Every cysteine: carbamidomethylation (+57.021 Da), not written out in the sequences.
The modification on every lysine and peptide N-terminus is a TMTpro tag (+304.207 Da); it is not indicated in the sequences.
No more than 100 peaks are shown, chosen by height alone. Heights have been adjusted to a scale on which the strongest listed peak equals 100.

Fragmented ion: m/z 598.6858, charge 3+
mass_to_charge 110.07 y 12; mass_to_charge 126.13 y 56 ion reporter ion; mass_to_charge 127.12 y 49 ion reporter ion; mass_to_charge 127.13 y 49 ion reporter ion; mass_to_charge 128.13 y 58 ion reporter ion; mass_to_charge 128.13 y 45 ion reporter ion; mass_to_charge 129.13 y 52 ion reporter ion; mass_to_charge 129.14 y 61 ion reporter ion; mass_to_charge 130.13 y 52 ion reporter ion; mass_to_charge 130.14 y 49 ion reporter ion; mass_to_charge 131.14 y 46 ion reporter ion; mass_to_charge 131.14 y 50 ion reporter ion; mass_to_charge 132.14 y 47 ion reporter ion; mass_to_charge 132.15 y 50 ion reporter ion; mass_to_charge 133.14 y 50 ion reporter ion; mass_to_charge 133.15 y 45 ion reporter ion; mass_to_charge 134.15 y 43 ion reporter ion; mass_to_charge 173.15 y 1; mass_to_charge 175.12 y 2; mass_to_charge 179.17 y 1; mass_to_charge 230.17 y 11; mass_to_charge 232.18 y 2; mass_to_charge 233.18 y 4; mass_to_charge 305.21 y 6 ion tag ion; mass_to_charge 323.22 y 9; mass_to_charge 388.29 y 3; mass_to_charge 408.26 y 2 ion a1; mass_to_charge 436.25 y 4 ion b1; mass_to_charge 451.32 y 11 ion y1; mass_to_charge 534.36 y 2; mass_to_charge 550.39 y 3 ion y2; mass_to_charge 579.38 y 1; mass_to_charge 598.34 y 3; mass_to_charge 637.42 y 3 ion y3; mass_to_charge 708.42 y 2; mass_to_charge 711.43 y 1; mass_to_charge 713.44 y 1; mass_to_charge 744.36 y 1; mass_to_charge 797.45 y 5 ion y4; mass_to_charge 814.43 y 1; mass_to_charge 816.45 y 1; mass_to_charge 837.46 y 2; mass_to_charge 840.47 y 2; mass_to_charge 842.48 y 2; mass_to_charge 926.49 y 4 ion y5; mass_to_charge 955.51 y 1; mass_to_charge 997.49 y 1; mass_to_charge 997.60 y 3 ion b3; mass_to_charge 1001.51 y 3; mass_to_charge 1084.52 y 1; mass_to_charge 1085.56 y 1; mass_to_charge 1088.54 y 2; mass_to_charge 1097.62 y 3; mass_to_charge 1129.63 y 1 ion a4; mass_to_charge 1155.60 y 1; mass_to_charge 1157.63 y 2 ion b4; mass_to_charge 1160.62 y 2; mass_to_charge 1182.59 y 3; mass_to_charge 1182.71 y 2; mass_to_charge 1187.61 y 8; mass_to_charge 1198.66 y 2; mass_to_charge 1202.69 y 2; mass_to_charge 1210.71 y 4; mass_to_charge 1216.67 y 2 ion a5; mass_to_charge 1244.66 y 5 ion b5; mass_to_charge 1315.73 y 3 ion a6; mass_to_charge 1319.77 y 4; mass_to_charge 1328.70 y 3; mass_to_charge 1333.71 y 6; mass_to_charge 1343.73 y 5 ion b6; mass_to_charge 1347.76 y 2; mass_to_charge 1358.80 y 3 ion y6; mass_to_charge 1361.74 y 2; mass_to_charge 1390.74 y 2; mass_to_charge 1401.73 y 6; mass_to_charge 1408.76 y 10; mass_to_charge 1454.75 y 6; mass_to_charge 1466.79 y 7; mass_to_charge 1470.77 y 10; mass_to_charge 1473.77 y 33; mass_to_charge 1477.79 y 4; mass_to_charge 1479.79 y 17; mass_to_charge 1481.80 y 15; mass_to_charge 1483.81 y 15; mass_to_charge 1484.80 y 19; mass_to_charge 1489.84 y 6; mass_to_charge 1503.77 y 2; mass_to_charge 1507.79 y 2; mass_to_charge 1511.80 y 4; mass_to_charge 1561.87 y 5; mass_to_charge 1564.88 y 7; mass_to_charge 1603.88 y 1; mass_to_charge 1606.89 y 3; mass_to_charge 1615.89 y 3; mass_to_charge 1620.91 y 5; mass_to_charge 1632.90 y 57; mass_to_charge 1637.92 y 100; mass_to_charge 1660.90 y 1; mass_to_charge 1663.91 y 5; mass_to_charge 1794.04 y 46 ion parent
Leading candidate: MKECSVK
Confidence: 0.90
Alternative assignments: -
Mods: only the fixed ones | Calculated mass: 1793.0361 Da | Error: -0.3 ppm | Share of listed intensity explained: 66% | Bonds covered: 6 of 6 | Protein match: A-kinase anchoring protein 5 (Akap5, A0ABK0M644) | Position in protein: 1-7 | Precursor neutral mass: 1793.036 Da | Residues the ladder does not order: none

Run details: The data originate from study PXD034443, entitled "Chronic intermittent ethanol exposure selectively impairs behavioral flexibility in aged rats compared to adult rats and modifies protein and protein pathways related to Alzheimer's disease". Sample origin: Rattus norvegicus. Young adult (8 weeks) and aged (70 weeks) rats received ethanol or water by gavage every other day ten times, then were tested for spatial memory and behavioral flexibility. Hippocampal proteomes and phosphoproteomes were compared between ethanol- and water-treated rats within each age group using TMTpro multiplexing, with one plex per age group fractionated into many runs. Sample details: material: hippocampus; time: young adult (8 weeks old at start); tmt mix: ethanol gavage and water gavage rats; fraction: 13. The proteins had been digested by trypsin. The mass spectrometer used for acquisition was Q Exactive HF.